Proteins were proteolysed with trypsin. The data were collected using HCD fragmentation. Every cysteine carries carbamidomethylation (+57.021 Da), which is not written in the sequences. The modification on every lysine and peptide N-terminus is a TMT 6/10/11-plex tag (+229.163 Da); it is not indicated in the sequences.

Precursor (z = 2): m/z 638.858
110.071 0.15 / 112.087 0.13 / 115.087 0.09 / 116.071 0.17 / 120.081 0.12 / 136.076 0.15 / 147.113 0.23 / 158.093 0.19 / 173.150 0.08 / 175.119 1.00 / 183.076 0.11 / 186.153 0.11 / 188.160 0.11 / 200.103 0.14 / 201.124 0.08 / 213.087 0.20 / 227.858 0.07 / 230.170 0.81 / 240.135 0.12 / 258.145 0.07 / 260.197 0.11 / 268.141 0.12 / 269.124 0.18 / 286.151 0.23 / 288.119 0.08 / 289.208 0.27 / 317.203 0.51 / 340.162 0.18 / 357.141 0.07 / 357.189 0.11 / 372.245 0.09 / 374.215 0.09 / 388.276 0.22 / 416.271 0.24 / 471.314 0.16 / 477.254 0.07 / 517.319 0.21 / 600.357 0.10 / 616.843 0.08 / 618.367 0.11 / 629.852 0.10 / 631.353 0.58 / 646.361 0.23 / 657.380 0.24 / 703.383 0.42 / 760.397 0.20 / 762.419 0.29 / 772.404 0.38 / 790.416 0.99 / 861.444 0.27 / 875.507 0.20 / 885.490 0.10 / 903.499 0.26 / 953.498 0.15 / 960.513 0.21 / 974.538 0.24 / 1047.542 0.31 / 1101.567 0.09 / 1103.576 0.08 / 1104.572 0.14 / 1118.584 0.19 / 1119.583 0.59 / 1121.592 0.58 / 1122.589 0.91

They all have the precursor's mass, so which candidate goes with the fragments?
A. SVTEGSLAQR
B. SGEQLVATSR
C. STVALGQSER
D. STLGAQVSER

Choice A, SVTEGSLAQR. The b and y ion matches total 14 for A, 4 for B, 5 for C and 3 for D.

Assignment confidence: 99%
Matched peaks:
immonium R-NH3 112.087
y1-NH3 158.093
y1 175.119
int AQ 200.103
int VT 201.124
cleaved tag 230.170
int GSL-H2O 240.135
int GSL 258.145
y2-NH3 286.151
int TEG 288.119
a1 289.208
b1 317.203
y3-NH3 357.189
y3 374.215
a2 388.276
b2 416.271
b3 517.319
a4 618.367
prec-H2O^2+ 629.852
y6 631.353
b4 646.361
b5 703.383
y7 760.397
a6 762.419
b6-H2O 772.404
b6 790.416
y8 861.444
a7 875.507
b7-H2O 885.490
b7 903.499
y9 960.513
b8 974.538